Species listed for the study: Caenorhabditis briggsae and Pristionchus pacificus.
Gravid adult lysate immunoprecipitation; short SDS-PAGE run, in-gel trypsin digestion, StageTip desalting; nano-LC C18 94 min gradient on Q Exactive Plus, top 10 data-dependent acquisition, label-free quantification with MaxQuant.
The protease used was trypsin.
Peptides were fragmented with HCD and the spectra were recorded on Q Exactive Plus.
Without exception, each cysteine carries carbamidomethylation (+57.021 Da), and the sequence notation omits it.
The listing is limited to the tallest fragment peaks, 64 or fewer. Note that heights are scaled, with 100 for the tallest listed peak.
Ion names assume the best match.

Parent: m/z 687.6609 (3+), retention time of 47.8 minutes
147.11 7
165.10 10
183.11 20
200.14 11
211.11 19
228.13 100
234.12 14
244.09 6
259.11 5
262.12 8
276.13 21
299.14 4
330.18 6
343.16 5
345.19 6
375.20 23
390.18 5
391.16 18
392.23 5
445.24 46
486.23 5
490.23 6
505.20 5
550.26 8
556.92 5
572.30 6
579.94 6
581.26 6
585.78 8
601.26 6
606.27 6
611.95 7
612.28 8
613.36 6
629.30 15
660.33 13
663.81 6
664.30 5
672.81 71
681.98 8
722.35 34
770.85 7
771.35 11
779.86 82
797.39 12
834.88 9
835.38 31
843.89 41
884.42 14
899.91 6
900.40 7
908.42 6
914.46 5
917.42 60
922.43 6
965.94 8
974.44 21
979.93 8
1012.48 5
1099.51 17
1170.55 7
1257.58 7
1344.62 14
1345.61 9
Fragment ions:
147.11	y1 +K
445.24	y4 +P[Oxidation]GQ
660.33	y6 +SQ
797.39	y7 +H
884.42	y8 +S
1012.48	y9 +Q
1099.51	y10 +S
550.26	y10^2+
1170.55	y11 +A
585.78	y11^2+
1257.58	y12 +S
629.30	y12^2+
1344.62	y13 +S
672.81	y13^2+
722.35	y14^2+ +V
779.86	y15^2+ +D
843.89	y16^2+ +Q
917.42	y17^2+ +F
611.95	y17^3+
974.44	y18^2+ +N
228.13	b2 +IN
375.20	b3 +F
663.81	y13-18^2+
664.30	y13-17^2+
770.85	y15-18^2+
771.35	y15-17^2+
834.88	y16-18^2+
835.38	y16-17^2+
908.42	y17-18^2+
965.94	y18-17^2+
211.11	b2-17
486.23	b4-17
601.26	b5-17
200.14	a2
681.98	prec-17^3+
234.12	internal NF-28
244.09	internal QD
262.12	internal NF
276.13	internal FQ
299.14	internal QP[Oxidation]G
343.16	internal QDV
390.18	internal NFQ
391.16	internal FQD
490.23	internal FQDV
505.20	internal NFQD
Best hit: INFQDVSSASQSHSQP[Oxidation]GQK, probability 0.70